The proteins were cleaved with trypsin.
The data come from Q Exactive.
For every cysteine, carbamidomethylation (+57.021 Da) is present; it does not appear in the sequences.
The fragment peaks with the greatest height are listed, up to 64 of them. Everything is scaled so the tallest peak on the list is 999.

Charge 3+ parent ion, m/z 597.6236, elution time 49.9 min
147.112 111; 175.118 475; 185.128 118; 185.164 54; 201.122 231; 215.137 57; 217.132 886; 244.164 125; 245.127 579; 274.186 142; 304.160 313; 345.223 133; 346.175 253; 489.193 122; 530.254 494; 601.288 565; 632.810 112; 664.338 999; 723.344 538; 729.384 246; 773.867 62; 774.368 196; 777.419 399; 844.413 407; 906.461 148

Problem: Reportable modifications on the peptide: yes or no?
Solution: Negative.

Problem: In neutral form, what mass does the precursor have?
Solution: The m/z less the proton mass (1.00728), all multiplied by 3, is 1789.849 Da.

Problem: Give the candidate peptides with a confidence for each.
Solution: PFTPFDEIDKAPEER [99%]

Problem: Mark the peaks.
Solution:
m/z 175.118: y(1)
m/z 217.132: a(2)
m/z 245.127: b(2)
m/z 304.160: y(2)
m/z 346.175: b(3)
m/z 489.193: int PFDE
m/z 530.254: y(4)
m/z 601.288: y(5)
m/z 723.344: y(12)++
m/z 729.384: y(6)
m/z 773.867: y(13)++
m/z 844.413: y(7)

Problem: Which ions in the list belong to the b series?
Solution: b2 and b3.